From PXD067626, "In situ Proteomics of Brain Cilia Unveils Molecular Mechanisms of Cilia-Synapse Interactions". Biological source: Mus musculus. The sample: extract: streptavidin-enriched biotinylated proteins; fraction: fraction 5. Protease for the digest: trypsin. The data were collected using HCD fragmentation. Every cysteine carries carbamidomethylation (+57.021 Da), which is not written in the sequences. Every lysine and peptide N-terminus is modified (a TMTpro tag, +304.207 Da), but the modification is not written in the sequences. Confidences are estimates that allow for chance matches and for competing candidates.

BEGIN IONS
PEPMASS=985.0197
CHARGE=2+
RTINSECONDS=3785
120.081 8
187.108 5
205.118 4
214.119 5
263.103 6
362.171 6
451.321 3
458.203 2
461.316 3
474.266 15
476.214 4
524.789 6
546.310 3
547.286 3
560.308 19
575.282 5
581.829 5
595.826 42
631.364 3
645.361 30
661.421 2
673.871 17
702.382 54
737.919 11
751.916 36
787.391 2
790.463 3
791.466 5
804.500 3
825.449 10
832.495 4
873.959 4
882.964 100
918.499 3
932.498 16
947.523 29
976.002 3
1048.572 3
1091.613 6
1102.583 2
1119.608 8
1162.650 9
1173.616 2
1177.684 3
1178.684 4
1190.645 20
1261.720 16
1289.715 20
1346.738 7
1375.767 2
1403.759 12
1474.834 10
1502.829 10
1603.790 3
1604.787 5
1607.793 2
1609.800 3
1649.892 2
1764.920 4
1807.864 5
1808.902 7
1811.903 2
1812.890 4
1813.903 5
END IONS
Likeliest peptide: RGTGGVDTAAVGGVFDVS
Estimated confidence: 99%
Competing matches: none
Molecular formula: C78[13C]7H138N22[15N]2O29
Precursor mass error: +0.6 ppm
Matched intensity: 82%
Cleavages seen: 13 of 17
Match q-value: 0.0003
Species: Mus musculus
Precursor neutral mass: 1968.025 Da
Cleavage: one end was not made by the enzyme
Fragment ions: 120.08 = imm. F, 187.11 = y2-H2O+, 205.12 = y2+, 214.12 = GGV internal, 263.10 = FD internal, 362.17 = VFD internal, 461.32 = b1+, 560.31 = b9++, 595.83 = b10++, 645.36 = b11++, 673.87 = b12++, 702.38 = b13++, 751.92 = b14++, 804.50 = a6+, 825.45 = b15++, 832.50 = b6+, 873.96 = b16-H2O++, 882.96 = b16++, 932.50 = b17++, 947.52 = b7+, 1048.57 = b8+, 1091.61 = a9+, 1102.58 = b9-NH3+, 1119.61 = b9+, 1162.65 = a10+, 1173.62 = b10-NH3+, 1190.65 = b10+, 1261.72 = a11+, 1289.72 = b11+, 1346.74 = b12+, 1375.77 = a13+, 1403.76 = b13+, 1474.83 = a14+, 1502.83 = b14+, 1649.89 = b15+, 1764.92 = b16+